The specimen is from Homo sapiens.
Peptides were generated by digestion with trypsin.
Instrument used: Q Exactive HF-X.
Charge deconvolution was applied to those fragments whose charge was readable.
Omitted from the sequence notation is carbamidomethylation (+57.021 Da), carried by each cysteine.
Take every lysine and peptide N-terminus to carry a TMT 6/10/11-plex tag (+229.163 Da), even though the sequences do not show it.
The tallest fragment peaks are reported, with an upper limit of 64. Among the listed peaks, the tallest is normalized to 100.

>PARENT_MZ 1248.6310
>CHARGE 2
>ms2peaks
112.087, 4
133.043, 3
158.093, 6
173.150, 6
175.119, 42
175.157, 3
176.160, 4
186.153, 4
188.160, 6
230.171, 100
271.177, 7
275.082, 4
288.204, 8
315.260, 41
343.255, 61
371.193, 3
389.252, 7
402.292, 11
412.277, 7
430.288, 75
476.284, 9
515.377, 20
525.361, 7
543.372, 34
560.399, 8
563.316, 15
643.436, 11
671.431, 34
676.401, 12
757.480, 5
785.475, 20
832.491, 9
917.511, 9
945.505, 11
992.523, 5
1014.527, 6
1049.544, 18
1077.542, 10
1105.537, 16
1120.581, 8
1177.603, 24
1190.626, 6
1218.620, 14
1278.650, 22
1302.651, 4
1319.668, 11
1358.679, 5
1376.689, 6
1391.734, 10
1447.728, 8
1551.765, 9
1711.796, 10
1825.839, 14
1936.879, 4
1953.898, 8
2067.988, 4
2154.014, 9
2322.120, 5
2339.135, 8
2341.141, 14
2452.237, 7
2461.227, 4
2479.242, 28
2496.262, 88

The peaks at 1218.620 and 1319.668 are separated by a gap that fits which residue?
A gap of 101.048 fits threonine (T), residue mass 101.048.

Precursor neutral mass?
By the relation M = (m/z − 1.00728) × 2, M is 2495.247 Da.

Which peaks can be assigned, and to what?
y1 +R	175.119
y2 +L	288.204
y3 +T	389.252
y4 +S	476.284
y5 +S	563.316
y6 +L	676.401
y8 +GV	832.491
y9 +C	992.523
y10 +G	1049.544
y11 +A	1120.581
y12 +G	1177.603
y13 +T	1278.650
y14 +L	1391.734
y15 +C	1551.765
y16 +C	1711.796
y17 +N	1825.839
y18 +Q	1953.898
y20 +SL	2154.014
b1 +L	343.255
b2 +S	430.288
b3 +L	543.372
b4 +Q	671.431
b5 +N	785.475
b6 +C	945.505
b7 +C	1105.537
b8 +L	1218.620
b9 +T	1319.668
b10 +G	1376.689
b11 +A	1447.728
y1-NH3	158.093
y2-NH3	271.177
y18-NH3	1936.879
b2-H2O	412.277
b3-H2O	525.361
b9-NH3	1302.651
b10-H2O	1358.679
a1	315.260
a2	402.292
a3	515.377
a4	643.436
a5	757.480
a6	917.511
a7	1077.542
a8	1190.626
p	2496.262
internal NC	275.082
imm R-NH3	112.087
imm C(cam)	133.043
intact tag	230.171

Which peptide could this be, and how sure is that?
LSLQNCCLTGAGCGVLSSTLR
Match probability: 99%

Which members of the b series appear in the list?
b1, b2, b3, b4, b5, b6, b7, b8, b9, b10 and b11.

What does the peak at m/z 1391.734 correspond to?
m/z 1391.734 represents y14, namely the last 14 residues (LTGAGCGVLSSTLR), charge 1+.

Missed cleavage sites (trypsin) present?
Missed cleavages: none.